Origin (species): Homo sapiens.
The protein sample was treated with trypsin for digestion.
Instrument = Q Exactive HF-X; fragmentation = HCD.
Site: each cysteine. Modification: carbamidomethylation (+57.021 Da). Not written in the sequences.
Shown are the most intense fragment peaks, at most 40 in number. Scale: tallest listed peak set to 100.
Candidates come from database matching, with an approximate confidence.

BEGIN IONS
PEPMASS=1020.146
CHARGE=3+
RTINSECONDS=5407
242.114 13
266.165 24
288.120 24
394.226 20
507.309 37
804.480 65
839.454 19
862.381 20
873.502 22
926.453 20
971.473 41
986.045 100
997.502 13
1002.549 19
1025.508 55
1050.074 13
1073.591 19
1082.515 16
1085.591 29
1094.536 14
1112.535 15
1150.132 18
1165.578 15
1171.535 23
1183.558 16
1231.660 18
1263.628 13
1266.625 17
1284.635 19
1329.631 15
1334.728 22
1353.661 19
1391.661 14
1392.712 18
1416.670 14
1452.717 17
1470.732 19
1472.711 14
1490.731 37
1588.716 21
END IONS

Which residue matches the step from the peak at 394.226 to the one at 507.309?
The gap equals 113.083 and corresponds to leucine or isoleucine (L/I), which has a residue mass of 113.084.

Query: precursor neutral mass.
3057.416 Da, obtained as 3 × (m/z − 1.00728).

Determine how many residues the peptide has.
30 residues in total.

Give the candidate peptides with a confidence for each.
GEPFASHSLVSATSVGDSGTAES[Phospho]PSLLQDK[Label:2H(4)] (confidence 99%)

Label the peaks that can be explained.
[(266.165, "y2"), (394.226, "y3"), (507.309, "y4"), (804.480, "y7"), (873.502, "y8-H3PO4"), (926.453, "b9"), (971.473, "y8"), (1002.549, "y9-H3PO4"), (1025.508, "b10"), (1073.591, "y10-H3PO4"), (1082.515, "y9-H2O"), (1094.536, "b11-H2O"), (1112.535, "b11"), (1165.578, "b12-H2O"), (1171.535, "y10"), (1183.558, "b12"), (1231.660, "y12-H3PO4"), (1266.625, "b13-H2O"), (1284.635, "b13"), (1329.631, "y12"), (1353.661, "b14-H2O"), (1416.670, "y13"), (1452.717, "b15-H2O"), (1470.732, "b15"), (1490.731, "y15-H3PO4"), (1588.716, "y15")]